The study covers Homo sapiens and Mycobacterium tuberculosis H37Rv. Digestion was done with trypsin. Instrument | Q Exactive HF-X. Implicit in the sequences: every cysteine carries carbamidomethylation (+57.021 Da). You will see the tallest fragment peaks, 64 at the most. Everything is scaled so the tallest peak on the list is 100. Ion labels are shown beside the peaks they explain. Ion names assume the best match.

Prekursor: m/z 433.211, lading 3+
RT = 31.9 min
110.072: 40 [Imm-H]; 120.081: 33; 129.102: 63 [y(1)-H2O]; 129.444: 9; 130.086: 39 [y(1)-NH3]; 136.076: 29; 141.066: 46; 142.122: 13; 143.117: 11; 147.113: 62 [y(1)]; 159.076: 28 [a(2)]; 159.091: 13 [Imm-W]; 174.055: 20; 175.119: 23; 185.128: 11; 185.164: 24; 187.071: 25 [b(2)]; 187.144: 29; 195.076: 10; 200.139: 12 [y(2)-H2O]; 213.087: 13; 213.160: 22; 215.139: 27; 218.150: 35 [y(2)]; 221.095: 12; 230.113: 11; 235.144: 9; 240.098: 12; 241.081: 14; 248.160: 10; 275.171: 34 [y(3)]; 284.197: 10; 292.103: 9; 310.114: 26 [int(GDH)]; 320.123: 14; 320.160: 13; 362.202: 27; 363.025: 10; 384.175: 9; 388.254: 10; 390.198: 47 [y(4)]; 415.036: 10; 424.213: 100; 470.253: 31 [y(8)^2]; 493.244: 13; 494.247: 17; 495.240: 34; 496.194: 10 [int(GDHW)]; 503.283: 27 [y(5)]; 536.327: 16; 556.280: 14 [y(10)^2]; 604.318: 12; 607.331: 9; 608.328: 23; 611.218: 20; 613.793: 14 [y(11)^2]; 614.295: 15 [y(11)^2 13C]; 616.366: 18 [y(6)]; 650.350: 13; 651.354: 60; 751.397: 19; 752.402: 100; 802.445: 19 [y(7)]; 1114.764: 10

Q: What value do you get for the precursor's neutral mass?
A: It is 1296.611 Da, since (m/z − 1.00728) × 3 gives that value.

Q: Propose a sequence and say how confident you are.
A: ADGDHWILN(deam)GAK - very high, 99%